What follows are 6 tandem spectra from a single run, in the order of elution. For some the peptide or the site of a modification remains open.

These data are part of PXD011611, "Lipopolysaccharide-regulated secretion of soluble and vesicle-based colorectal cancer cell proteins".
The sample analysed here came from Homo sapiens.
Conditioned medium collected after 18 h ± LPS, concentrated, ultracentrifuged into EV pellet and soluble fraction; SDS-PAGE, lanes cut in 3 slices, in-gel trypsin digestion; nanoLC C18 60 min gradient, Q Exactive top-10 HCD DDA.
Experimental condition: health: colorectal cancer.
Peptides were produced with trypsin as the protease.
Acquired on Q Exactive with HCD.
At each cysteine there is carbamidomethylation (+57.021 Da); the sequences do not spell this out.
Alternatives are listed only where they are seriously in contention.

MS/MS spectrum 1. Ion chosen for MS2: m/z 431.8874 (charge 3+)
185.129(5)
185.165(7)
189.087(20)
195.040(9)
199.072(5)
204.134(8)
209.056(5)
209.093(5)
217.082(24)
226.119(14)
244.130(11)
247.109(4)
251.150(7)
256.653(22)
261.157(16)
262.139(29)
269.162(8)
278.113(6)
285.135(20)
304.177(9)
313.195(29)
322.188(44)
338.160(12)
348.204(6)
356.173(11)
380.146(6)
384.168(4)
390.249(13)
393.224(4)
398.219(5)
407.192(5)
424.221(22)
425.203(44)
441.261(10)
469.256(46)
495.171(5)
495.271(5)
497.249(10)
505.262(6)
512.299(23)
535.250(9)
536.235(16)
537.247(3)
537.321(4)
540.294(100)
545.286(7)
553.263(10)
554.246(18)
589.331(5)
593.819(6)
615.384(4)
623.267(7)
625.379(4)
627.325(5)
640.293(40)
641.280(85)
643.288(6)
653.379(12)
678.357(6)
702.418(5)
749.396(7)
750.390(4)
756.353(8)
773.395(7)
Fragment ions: 262.139 y2 +N[Deamidated]K, 425.203 y3 +Y, 554.246 y4 +E, 641.280 y5 +S, 185.129 b2 +AL, 322.188 b3 +H, 469.256 b4 +F, 540.294 b5 +A, 653.379 b6 +I, 244.130 y2-H2O, 407.192 y3-H2O, 536.235 y4-H2O, 623.267 y5-H2O, 304.177 b3-H2O, 441.261 a4, 512.299 a5, 625.379 a6, 189.087 int(SE-CO), 199.072 int(SE-H2O), 217.082 int(SE), 251.150 int(LH), 285.135 int(HF), 356.173 int(HFA), 380.146 int(SEY), 398.219 int(LHF), 495.171 int(SEYN[Deamidated])
Ranking: {"ALHFAISEYN[Deamidated]K": 0.85, "other": 0.15}

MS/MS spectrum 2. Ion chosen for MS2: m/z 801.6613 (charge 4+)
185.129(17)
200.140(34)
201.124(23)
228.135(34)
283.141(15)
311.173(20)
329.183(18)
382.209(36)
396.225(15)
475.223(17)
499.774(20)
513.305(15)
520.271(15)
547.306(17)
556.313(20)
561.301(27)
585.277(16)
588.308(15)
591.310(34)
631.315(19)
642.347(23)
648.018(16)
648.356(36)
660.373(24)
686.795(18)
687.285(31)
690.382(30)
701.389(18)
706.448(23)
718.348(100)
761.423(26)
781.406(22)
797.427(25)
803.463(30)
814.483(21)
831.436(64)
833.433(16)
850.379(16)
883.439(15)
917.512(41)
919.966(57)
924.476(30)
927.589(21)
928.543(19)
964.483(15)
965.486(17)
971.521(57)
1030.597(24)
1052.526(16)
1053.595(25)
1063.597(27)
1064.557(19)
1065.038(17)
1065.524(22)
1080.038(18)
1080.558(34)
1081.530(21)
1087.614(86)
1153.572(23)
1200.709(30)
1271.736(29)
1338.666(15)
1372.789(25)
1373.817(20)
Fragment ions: 561.301 y5, 660.373 y6 +V, 761.423 y7 +T, 924.476 y8 +Y, 1052.526 y10 +GA, 1153.572 y11 +T, 919.966 b17²⁺, 642.347 y6-H2O, 831.436 b8-NH3
Ranking: {"ESGLKYVAVM[Oxidation]PPHIGDQPLTGAYTVTLDGR picked at isotope +2": 0.55, "other": 0.45}

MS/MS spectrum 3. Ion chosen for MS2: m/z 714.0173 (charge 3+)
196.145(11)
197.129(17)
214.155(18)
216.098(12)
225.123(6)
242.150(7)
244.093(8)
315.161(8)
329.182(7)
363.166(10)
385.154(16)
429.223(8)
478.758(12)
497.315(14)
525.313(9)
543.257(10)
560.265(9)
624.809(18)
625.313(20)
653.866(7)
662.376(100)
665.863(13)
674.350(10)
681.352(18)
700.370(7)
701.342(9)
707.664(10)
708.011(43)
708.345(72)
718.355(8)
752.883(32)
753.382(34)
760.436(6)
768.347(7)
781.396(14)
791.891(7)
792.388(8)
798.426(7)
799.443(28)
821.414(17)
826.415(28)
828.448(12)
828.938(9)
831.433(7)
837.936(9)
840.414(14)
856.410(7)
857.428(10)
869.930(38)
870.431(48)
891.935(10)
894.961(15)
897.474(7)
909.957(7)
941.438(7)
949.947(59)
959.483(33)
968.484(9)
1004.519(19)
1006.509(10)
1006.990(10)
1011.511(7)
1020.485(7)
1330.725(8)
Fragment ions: 429.223 y6²⁺, 478.758 y7²⁺ +V, 624.809 y9²⁺ +YE, 681.352 y10²⁺ +I, 752.883 y11²⁺ +E[Methyl], 826.415 y12²⁺ +F, 869.930 y13²⁺ +S, 949.947 y14²⁺ +C, 242.150 b2 +QL, 840.414 y6-NH3, 941.438 y14-NH3²⁺, 225.123 b2-NH3, 385.154 b3-NH3, 214.155 a2, 708.011 parent-H2O³⁺, 708.345 parent-NH3³⁺, 625.313 y9²⁺ M+1, 753.382 y11²⁺ M+1, 870.431 y13²⁺ M+1
Ranking: {"QLCSFE[Methyl]IYEVPWENRR": 0.90}

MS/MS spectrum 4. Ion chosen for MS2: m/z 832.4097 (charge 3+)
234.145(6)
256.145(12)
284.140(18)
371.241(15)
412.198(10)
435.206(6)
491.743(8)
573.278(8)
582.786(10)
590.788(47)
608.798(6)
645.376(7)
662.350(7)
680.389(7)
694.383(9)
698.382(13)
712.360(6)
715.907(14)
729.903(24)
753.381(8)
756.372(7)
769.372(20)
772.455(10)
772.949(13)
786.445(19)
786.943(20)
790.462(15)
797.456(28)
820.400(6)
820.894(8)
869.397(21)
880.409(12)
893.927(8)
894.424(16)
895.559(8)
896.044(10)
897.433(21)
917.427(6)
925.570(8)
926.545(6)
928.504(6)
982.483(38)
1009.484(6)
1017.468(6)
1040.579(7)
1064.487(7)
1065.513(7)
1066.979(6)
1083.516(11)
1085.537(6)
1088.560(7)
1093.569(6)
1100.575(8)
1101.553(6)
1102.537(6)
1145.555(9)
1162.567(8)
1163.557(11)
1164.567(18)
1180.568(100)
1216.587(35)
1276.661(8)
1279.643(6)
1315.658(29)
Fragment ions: 234.145 y2 +SK, 712.360 y6, 769.372 y7 +G, 897.433 y8 +Q, 1083.516 y9 +W, 1180.568 y10 +P, 590.788 y10²⁺, 1279.643 y11 +V, 869.397 b7, 435.206 b7²⁺, 982.483 b8 +I, 491.743 b8²⁺, 1145.555 b9 +Y, 573.278 b9²⁺, 1216.587 b10 +A, 608.798 b10²⁺, 1315.658 b11 +V, 880.409 y8-NH3, 1065.513 y9-H2O, 1162.567 y10-H2O, 1163.557 y10-NH3, 256.145 int(PW-CO), 284.140 int(PW), 412.198 int(PWQ)
Ranking: {"KAFCSFQIYAVPWQGTM[Dioxidation]TLSK": 0.85, "other": 0.15}

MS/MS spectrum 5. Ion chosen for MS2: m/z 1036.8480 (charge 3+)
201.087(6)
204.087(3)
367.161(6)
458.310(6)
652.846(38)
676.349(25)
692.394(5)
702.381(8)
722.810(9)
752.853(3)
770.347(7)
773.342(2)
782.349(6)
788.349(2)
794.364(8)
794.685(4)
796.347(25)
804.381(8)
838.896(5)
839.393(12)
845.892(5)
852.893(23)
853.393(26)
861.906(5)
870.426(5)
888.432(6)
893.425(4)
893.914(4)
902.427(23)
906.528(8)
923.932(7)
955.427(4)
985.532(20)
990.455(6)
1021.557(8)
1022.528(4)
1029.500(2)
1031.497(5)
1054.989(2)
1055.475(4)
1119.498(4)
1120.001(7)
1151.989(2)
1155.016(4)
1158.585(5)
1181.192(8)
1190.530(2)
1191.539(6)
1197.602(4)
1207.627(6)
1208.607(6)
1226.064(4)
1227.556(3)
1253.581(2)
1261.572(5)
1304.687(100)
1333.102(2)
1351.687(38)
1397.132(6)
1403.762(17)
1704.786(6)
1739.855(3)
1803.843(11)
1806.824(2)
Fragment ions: 692.394 y6, 906.528 y8 +TL, 1021.557 y9 +D, 1207.627 y10 +W, 1304.687 y11 +P, 652.846 y11²⁺, 1403.762 y12 +V, 702.381 y12²⁺, 201.087 b2 +AE, 955.427 b9, 722.810 b13²⁺, 796.347 b14²⁺ +F, 1704.786 b15 +I, 852.893 b15²⁺, 1803.843 b16 +V, 902.427 b16²⁺, 1739.855 b16-CH4SO, 893.425 b16-H2O²⁺, 893.914 b16-NH3²⁺, 853.393 b15²⁺ M+1
Ranking: {"AEGDGKM[Oxidation]HITLCDFIVPWDTLSTTQKK picked at isotope +1": 0.90}

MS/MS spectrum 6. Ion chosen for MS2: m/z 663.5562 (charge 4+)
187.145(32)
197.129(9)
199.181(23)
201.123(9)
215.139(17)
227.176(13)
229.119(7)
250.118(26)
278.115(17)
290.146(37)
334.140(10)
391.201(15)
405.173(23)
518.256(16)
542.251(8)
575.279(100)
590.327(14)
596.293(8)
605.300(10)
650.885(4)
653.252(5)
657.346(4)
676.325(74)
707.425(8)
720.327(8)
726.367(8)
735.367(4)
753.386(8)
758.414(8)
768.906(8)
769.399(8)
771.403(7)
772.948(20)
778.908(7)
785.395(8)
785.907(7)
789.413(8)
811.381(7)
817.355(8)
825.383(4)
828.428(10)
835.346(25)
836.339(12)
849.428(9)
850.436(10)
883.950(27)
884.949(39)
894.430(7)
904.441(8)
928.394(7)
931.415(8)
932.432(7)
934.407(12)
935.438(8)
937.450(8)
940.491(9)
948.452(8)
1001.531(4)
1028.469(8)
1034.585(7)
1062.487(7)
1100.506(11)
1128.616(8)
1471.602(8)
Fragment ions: 290.146 y2 +DR, 405.173 y3 +D, 518.256 y4 +I, 575.279 y5 +G, 676.325 y6 +T, 789.413 y7 +L, 904.441 y8 +D, 278.115 b2 +NY, 391.201 b3 +I, 653.252 b5 +M[Oxidation]D, 928.394 b7 +FQ, 931.415 b15²⁺, 771.403 y7-H2O, 250.118 a2
Ranking: {"NYIM[Oxidation]DFQVGKEFEEDLTGIDDR picked at isotope +1": 0.99}